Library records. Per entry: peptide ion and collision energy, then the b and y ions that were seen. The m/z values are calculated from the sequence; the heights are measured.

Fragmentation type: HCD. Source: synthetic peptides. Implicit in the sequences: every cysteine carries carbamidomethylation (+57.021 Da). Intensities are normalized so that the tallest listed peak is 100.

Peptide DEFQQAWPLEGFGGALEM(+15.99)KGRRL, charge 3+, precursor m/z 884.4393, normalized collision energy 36
132.102[1] (y1)
245.077[87] (b2)
288.203[5] (y2)
392.145[23] (b3)
501.326[3] (y4)
520.204[12] (b4)
573.824[2] (y10^2+)
602.335[3] (y11^2+)
648.262[8] (b5)
704.380[20] (y13^2+)
719.299[13] (b6)
768.901[9] (y14^2+)
776.456[7] (y6)
825.443[6] (y15^2+)
873.970[100] (y16^2+)
967.009[36] (y17^2+)
1002.528[27] (y18^2+)
1066.557[13] (y19^2+)
1130.586[4] (y20^2+)

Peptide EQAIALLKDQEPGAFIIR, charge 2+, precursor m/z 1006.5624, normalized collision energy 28
175.119[25] (y1)
258.108[16] (b2)
288.203[5] (y2)
329.146[43] (b3)
401.287[11] (y3)
442.230[25] (b4)
513.267[42] (b5)
548.355[5] (y4)
626.351[58] (b6)
637.349[5] (y11^2+)
693.891[4] (y12^2+)
739.435[24] (b7)
750.433[12] (y13^2+)
773.467[100] (y7)
785.951[21] (y14^2+)
842.493[15] (y15^2+)
878.012[18] (y16^2+)
902.509[18] (y8)
942.041[10] (y17^2+)
982.557[24] (b9)
1030.568[47] (y9)
1110.615[5] (b10)
1145.595[88] (y10)
1239.658[26] (b11)
1273.690[78] (y11)
1386.774[45] (y12)
1499.858[18] (y13)
1570.895[24] (y14)

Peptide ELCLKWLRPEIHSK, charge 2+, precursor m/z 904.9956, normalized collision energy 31
147.113[4] (y1)
234.145[36] (y2)
243.134[7] (b2)
371.204[52] (y3)
403.165[64] (b3)
484.288[26] (y4)
516.249[11] (b4)
644.344[6] (b5)
647.375[19] (y10^2+)
663.355[6] (b10^2+)
703.917[11] (y11^2+)
710.383[39] (y6)
719.897[6] (b11^2+)
783.932[46] (y12^2+)
788.427[90] (b12^2+)
830.423[15] (b6)
831.943[70] (b13^2+)
840.474[23] (y13^2+)
866.484[40] (y7)
943.507[12] (b7)
979.568[43] (y8)
1099.608[32] (b8)
1165.648[100] (y9)
1196.661[3] (b9)
1293.743[40] (y10)
1325.703[43] (b10)
1406.827[17] (y11)
1438.787[35] (b11)
1566.857[7] (y12)
1575.846[20] (b12)

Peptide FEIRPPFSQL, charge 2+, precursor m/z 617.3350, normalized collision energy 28
132.102[12] (y1)
260.160[13] (y2)
277.118[81] (b2)
322.182[7] (b5^2+)
347.193[11] (y3)
370.708[6] (b6^2+)
390.202[6] (b3)
444.242[15] (b7^2+)
487.758[21] (b8^2+)
494.261[1] (y4)
546.303[100] (b4)
551.788[25] (b9^2+)
591.314[4] (y5)
643.356[5] (b5)
688.366[72] (y6)
740.409[3] (b6)
844.468[33] (y7)
887.477[70] (b7)
957.552[67] (y8)
974.509[56] (b8)
1086.594[11] (y9)
1102.568[29] (b9)

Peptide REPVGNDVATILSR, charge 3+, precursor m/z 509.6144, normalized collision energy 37
175.119[12] (y1)
241.640[1] (b4^2+)
244.663[1] (y4^2+)
262.151[9] (y2)
270.150[1] (b5^2+)
286.151[11] (b2)
295.187[1] (y5^2+)
327.172[1] (b6^2+)
375.235[26] (y3)
383.204[7] (b3)
384.685[9] (b7^2+)
434.220[1] (b8^2+)
469.738[1] (b9^2+)
482.272[32] (b4)
488.319[19] (y4)
520.262[1] (b10^2+)
539.294[15] (b5)
589.367[38] (y5)
653.337[12] (b6)
660.404[76] (y6)
759.472[5] (y7)
768.363[100] (b7)
867.432[5] (b8)
874.499[2] (y8)
938.469[3] (b9)
1039.517[1] (b10)
1045.564[1] (y10)
1152.601[1] (b11)

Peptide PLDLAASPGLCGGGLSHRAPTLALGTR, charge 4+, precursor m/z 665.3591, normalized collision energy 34
175.119[9] (y1)
211.144[14] (b2)
276.167[1] (y2)
326.171[56] (b3)
333.188[5] (y3)
398.235[1] (y11^3+)
414.751[2] (y8^2+)
427.246[1] (y12^3+)
439.255[16] (b4)
446.272[4] (y4)
483.948[1] (y14^3+)
502.955[2] (y15^3+)
510.292[15] (b5)
517.309[5] (y5)
521.962[5] (y16^3+)
528.320[5] (y10^2+)
575.306[19] (y17^3+)
581.329[15] (b6)
596.849[7] (y11^2+)
613.000[3] (y18^3+)
630.393[2] (y6)
632.007[1] (y19^3+)
640.365[17] (y12^2+)
643.332[1] (b20^3+)
664.358[57] (y20^3+)
668.361[17] (b7)
693.369[7] (y21^3+)
696.907[5] (y13^2+)
725.418[10] (y14^2+)
731.441[2] (y7)
738.388[1] (b23^3+)
753.929[22] (y15^2+)
765.414[1] (b8)
782.439[100] (y16^2+)
822.436[16] (b9)
828.494[5] (y8)
854.459[6] (y26^3+)
862.455[82] (y17^2+)
899.531[4] (y9)
918.997[9] (y18^2+)
935.520[3] (b10)
947.507[20] (y19^2+)
996.034[21] (y20^2+)
1039.550[7] (y21^2+)
1075.068[4] (y22^2+)
1110.587[2] (y23^2+)

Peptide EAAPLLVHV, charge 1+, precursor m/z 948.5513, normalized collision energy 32
201.087[3] (b2)
255.145[100] (y2)
272.124[6] (b3)
354.214[27] (y3)
369.177[4] (b4)
467.298[13] (y4)
482.261[21] (b5)
580.382[2] (y5)
595.345[35] (b6)
677.434[24] (y6)
694.413[18] (b7)
748.472[5] (y7)
819.509[1] (y8)
831.472[15] (b8)

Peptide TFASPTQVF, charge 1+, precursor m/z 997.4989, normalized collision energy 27
166.086[4] (y1)
249.123[7] (b2)
265.155[1] (y2)
320.160[7] (b3)
393.213[8] (y3)
407.193[12] (b4)
494.261[2] (y4)
504.245[7] (b5)
591.314[100] (y5)
605.293[7] (b6)
678.346[30] (y6)
733.352[22] (b7)
749.383[5] (y7)
832.420[44] (b8)

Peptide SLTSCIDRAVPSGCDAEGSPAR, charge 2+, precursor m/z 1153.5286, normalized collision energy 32
175.119[12] (y1)
201.123[2] (b2)
343.209[7] (y3)
430.241[2] (y4)
487.262[31] (y5)
549.234[2] (b5)
616.305[3] (y6)
687.342[59] (y7)
765.360[100] (y15^2+)
777.345[2] (b7)
802.369[4] (y8)
822.873[2] (y16^2+)
879.415[3] (y17^2+)
933.446[7] (b8)
959.431[4] (y18^2+)
1002.947[3] (y19^2+)
1004.483[3] (b9)
1019.421[3] (y10)
1103.551[23] (b10)
1106.453[2] (y11)
1203.506[44] (y12)
1287.636[1] (b12)
1302.574[8] (y13)
1373.611[9] (y14)
1619.715[39] (b15)
1819.795[11] (b17)
1963.848[6] (b19)

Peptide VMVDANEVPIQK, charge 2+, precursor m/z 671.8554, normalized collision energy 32
147.113[4] (y1)
231.116[44] (b2)
275.171[12] (y2)
330.185[2] (b3)
357.213[2] (y6^2+)
388.255[3] (y3)
445.212[2] (b4)
449.753[1] (y8^2+)
485.308[100] (y4)
516.249[1] (b5)
556.801[1] (y10^2+)
584.377[12] (y5)
622.321[1] (y11^2+)
630.292[1] (b6)
713.419[5] (y6)
759.334[3] (b7)
827.462[9] (y7)
858.403[1] (b8)
898.499[9] (y8)
1013.526[18] (y9)
1112.595[14] (y10)
1243.635[1] (y11)

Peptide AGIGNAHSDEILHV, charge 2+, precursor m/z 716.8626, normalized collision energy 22
255.145[49] (y2)
299.171[3] (b4)
368.229[10] (y3)
413.214[2] (b5)
481.313[5] (y4)
484.251[5] (b6)
510.759[2] (y9^2+)
567.781[5] (y10^2+)
589.794[2] (b12^2+)
596.291[19] (y11^2+)
610.356[5] (y5)
621.310[11] (b7)
652.833[9] (y12^2+)
658.323[100] (b13^2+)
681.344[5] (y13^2+)
708.342[66] (b8)
725.383[4] (y6)
812.415[10] (y7)
823.369[4] (b9)
949.474[18] (y8)
952.412[5] (b10)
1020.511[5] (y9)
1065.496[13] (b11)
1134.554[2] (y10)
1178.580[43] (b12)
1191.575[4] (y11)